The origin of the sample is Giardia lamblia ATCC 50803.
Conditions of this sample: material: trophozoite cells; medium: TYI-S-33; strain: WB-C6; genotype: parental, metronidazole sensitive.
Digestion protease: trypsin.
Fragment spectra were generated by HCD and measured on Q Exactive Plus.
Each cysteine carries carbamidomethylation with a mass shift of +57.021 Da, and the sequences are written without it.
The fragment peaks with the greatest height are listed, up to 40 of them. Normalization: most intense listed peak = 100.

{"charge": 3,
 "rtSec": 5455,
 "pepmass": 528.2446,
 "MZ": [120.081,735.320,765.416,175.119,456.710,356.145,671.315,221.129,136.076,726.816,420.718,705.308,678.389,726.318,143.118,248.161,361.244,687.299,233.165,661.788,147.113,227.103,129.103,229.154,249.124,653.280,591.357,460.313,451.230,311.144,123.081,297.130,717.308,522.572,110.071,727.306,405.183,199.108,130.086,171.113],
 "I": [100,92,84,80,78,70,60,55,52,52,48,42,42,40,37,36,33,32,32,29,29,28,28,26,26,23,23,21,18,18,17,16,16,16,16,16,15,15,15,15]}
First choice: IFNSLLADGYFER plus a calcium ion in place of two protons (+37.947 Da), site not determined
Conf.: 40%
Other contenders: anything else [60%]
Observed mass: 1581.712 Da
Identified fragments: {"immonium F": 120.081, "immonium Y": 136.076, "y1": 175.119, "a2": 233.165, "y3": 451.230, "parent-17^3": 522.572, "y11-17^2": 653.280, "y11^2": 661.788, "y5": 671.315, "y12-18^2": 726.318, "y12-17^2": 726.816, "y12^2": 735.320}